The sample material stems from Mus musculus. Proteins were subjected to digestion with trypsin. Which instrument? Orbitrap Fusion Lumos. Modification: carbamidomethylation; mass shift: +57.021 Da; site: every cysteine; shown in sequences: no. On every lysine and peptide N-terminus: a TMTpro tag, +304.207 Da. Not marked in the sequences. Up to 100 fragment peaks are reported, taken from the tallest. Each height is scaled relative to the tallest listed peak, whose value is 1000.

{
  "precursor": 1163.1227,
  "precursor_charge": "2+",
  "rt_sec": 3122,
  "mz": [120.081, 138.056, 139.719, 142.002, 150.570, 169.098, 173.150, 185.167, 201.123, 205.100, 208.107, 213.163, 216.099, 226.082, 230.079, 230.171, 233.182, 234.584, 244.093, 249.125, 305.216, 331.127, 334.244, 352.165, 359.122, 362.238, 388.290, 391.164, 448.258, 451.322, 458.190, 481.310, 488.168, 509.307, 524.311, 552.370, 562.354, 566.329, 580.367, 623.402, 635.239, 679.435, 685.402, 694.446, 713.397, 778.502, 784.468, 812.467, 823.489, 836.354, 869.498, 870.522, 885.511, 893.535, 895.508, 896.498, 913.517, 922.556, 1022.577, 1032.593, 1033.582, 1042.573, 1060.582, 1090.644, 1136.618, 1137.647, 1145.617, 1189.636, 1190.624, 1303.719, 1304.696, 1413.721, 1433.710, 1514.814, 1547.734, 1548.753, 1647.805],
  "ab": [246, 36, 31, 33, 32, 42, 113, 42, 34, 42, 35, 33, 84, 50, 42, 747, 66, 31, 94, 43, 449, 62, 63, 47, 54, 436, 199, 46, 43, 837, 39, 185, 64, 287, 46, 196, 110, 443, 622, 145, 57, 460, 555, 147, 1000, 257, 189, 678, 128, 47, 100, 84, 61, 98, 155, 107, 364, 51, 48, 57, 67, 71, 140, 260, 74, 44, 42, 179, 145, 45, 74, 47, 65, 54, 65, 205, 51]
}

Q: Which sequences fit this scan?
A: GFGFVTFENEDVVEK 99%

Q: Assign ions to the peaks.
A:
120.081: F immonium
201.123: VT internal
205.100: FG internal
216.099: EN-CO internal
226.082: EN-H2O internal
244.093: EN internal
249.125: TF internal
305.216: intact tag
334.244: a1
352.165: FGF internal
359.122: NED internal
362.238: b1
391.164: FEN internal
451.322: y1
458.190: NEDV internal
481.310: a2
488.168: ENED internal
509.307: b2
562.354: y2-H2O
566.329: b3
580.367: y2
679.435: y3
685.402: a4
713.397: b4
778.502: y4
784.468: a5
812.467: b5
893.535: y5
895.508: b6-H2O
913.517: b6
1022.577: y6
1032.593: a7
1042.573: b7-H2O
1060.582: b7
1136.618: y7
1189.636: b8
1547.734: b11